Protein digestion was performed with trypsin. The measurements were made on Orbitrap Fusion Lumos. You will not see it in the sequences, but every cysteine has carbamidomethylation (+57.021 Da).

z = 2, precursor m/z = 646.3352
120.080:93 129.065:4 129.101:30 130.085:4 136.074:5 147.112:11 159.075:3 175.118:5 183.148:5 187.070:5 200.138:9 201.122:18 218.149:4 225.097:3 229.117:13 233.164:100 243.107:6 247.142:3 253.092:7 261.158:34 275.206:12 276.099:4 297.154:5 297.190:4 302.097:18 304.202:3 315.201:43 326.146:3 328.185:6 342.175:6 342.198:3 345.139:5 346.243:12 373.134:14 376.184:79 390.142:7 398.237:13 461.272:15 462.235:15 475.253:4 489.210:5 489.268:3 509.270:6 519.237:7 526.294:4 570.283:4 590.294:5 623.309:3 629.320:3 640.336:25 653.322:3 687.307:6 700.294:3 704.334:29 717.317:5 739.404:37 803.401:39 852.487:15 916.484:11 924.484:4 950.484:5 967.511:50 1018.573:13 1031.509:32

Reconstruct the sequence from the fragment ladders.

The precursor at m/z 646.3352, charge 2+, has a neutral mass of 1290.656 Da.

y ions: C-terminus first, starting mass water plus a proton (19.018):
y1 147.112: +128.094 = K
y2 218.149: +71.037 = A
y3 315.201: +97.052 = P
y4 462.235: +147.034 = M(+15.99)
y5 590.294: +128.059 = Q
y6 704.334: +114.040 = N
y7 803.401: +99.067 = V
y8 916.484: +113.083 = L/I
y9 1031.509: +115.025 = D
From: last y ion; to: whole peptide (MH+); difference: 260.15 = a gap, perhaps F + L/I

The b series is read from the N-terminus and starts from a proton (1.007):
b2 261.158: +260.151 = a gap, perhaps F + L/I
b3 376.184: +115.026 = D
b4 489.268: +113.084 = L/I

Putting the steps together: (260.151 Da)DLVNQM(+15.99)PAK. This is not a full sequence. Leu and Ile weigh the same, so both are written L.

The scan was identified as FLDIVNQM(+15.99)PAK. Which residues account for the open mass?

260.151 = FL (calculated 260.152)
Its calculated mass is 1290.664 Da, and the precursor gives 1290.656.

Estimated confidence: 0.99
Peak labels:
147.112 → y1
218.149 → y2
315.201 → y3
462.235 → y4
590.294 → y5
704.334 → y6
803.401 → y7
916.484 → y8
1031.509 → y9
261.158 → b2
376.184 → b3
489.268 → b4
129.101 → y1-H2O
130.085 → y1-NH3
200.138 → y2-H2O
201.122 → y2-NH3
297.190 → y3-H2O
398.237 → y4-CH4SO
526.294 → y5-CH4SO
640.336 → y6-CH4SO
687.307 → y6-NH3
739.404 → y7-CH4SO
852.487 → y8-CH4SO
967.511 → y9-CH4SO
233.164 → a2
461.272 → a4
229.117 → internal-LD
243.107 → internal-NQ
276.099 → internal-QM(+15.99)
328.185 → internal-DIV
342.175 → internal-VNQ
342.198 → internal-LDI
390.142 → internal-NQM(+15.99)
489.210 → internal-VNQM(+15.99)
120.080 → imm F